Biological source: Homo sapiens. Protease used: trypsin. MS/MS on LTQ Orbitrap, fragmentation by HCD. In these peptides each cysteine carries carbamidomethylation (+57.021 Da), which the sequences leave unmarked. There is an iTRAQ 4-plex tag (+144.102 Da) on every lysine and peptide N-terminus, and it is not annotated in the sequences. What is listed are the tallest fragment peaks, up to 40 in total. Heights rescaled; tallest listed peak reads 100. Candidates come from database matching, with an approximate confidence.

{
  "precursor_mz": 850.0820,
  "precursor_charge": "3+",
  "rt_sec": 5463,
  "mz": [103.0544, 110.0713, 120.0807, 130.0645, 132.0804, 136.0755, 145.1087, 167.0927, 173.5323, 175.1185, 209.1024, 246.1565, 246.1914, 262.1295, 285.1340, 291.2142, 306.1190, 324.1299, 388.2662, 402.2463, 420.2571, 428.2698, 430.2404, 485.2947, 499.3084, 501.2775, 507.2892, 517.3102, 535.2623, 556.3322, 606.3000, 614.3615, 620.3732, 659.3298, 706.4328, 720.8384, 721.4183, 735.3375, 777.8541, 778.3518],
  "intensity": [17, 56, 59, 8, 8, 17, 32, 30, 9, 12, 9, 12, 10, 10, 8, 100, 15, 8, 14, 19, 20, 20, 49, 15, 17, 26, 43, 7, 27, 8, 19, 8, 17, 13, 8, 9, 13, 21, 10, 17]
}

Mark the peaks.
291.2142 -> y1 +K, 420.2571 -> y2 +E, 507.2892 -> y3 +S, 620.3732 -> y4 +L, 721.4183 -> y5 +T, 659.3298 -> y10++, 535.2623 -> b3 +EFN, 606.3000 -> b4 +A, 735.3375 -> b5 +E, 777.8541 -> b12++, 402.2463 -> y2-H2O, 246.1565 -> a1, 209.1024 -> internal HA, 285.1340 -> internal FH, 324.1299 -> internal HAD, 110.0713 -> Imm-H, 120.0807 -> Imm-F, 145.1087 -> cleaved tag, 778.3518 -> b12++ isotope

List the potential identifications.
EFNAETFTFHADICTLSEK
Estimated probability: 0.99

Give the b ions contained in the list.
b3, b4, b5 and b12.

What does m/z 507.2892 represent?
Ion: y3. m/z: 507.2892. Corresponds to the last 3 residues (SEK), charge 1+.

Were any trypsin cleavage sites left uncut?
None.